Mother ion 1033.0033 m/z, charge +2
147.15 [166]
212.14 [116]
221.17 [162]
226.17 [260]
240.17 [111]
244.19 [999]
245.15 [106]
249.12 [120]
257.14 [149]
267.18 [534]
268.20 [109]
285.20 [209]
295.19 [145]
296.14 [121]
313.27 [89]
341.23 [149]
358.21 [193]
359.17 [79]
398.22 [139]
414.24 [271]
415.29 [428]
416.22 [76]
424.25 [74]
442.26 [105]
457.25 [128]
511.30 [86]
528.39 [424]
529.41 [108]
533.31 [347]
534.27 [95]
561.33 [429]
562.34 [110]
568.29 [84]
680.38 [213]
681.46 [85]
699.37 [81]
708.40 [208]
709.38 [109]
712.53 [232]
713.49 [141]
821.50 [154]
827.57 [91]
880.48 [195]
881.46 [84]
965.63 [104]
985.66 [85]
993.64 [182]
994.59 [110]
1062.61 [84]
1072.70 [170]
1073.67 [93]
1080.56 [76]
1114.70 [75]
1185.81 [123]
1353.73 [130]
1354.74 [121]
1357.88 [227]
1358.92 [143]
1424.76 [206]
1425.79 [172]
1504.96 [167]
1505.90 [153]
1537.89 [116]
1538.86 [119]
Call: FFEHFGDLSSADAILGNPK, 0.99
Modifications: none
Monoisotopic mass: 2063.9953 Da
Mass error: -1.6 ppm
Cleavages seen: 15 of 18
Order not fixed by the main ion series: G6-D7, S10-A11
What each peak is: 147.15 y1+; 226.17 y2-H2O+; 244.19 y2+; 267.18 a2+; 295.19 b2+; 341.23 y3-NH3+; 358.21 y3+; 398.22 y4-NH3+; 415.29 y4+; 416.22 y4+ isotope; 424.25 b3+; 511.30 y5-NH3+; 528.39 y5+; 529.41 y5+ isotope; 533.31 a4+; 561.33 b4+; 562.34 b4+ isotope; 680.38 a5+; 708.40 b5+; 709.38 b5+ isotope; 712.53 y7+; 713.49 y7+ isotope; 821.50 y16++; 827.57 y8+; 880.48 b7+; 881.46 b7+ isotope; 965.63 a8+; 985.66 y10+; 993.64 b8+; 994.59 b8+ isotope; 1062.61 b9-H2O+; 1072.70 y11+; 1073.67 y11+ isotope; 1080.56 b9+; 1185.81 y12+; 1353.73 b12+; 1354.74 b12+ isotope; 1357.88 y14+; 1358.92 y14+ isotope; 1424.76 b13+; 1425.79 b13+ isotope; 1504.96 y15+; 1505.90 y15+ isotope; 1537.89 b14+; 1538.86 b14+ isotope

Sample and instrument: The proteins underwent trypsin digestion. Fragmentation method: HCD. Low-resolution MS/MS; allow 0.5 m/z on fragment masses.